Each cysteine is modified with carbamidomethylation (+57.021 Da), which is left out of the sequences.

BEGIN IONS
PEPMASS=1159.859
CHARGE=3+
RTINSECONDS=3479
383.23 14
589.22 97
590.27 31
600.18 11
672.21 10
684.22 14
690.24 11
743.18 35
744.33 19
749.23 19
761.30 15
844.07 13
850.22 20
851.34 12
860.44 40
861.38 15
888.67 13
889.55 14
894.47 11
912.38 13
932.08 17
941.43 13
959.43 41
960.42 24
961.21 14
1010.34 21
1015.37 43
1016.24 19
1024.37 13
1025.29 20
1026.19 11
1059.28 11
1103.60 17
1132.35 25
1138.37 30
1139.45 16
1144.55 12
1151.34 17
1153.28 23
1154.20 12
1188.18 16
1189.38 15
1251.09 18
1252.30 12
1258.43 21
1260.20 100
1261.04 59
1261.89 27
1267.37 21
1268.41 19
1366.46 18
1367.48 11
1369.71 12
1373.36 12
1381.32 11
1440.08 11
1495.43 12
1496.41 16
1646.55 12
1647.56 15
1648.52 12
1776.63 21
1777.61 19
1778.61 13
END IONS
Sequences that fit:
1) VSGISMDVAVPEDTGQDPALEVEQCTCPPGYR: 0.90
Calculated mass: 3476.5534 Da
Share of listed intensity explained: 49%
Precursor neutral mass: 3476.555 Da
Fragment annotation:
589.22  y5
590.27  y5 iso1
672.21  b7-18
690.24  b7
749.23  y6
761.30  a8
850.22  y7
860.44  b9
861.38  b9 iso1
941.43  b10-18
959.43  b10
960.42  b10 iso1
1010.34  y8
1138.37  y9
1139.45  y9 iso1
1251.09  y22-18^2+
1260.20  y22^2+
1267.37  y10
1268.41  y10 iso1
1366.46  y11
1367.48  y11 iso1
1495.43  y12
1646.55  y30^2+
1776.63  y15
1777.61  y15 iso1

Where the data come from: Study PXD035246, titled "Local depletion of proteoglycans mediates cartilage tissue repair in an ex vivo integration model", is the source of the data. In terms of species, the sample is from Sus scrofa domesticus. Sample conditions: material: articular cartilage explant; medium: SILAC DMEM with 10% dialyzed FBS, heavy arginine and lysine. The proteins had been digested by trypsin. Acquired on Orbitrap Fusion Lumos with HCD. Fragments were measured at unit resolution, so match them within 0.5 m/z.